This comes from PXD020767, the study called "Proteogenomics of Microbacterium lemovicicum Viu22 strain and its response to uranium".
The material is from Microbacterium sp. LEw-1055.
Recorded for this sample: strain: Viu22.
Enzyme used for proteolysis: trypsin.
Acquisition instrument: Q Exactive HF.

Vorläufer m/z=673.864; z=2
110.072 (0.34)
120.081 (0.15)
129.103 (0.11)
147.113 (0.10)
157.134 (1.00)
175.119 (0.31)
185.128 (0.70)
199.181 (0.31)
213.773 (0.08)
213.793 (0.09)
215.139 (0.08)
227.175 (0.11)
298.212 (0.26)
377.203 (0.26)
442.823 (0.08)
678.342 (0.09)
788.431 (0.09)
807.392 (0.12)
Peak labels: a2+ (157.13); b2+ (185.13); int IL-CO (199.18); b3+ (298.21); y3+ (377.20); y7+ (807.39); y1-H2O+ (129.10); int IL (227.18); y1+ (147.11); y6+ (678.34); int LT (215.14)
Putative IDs:
1. AILLEEGMLTEK: almost certain, 99%
PTMs: none
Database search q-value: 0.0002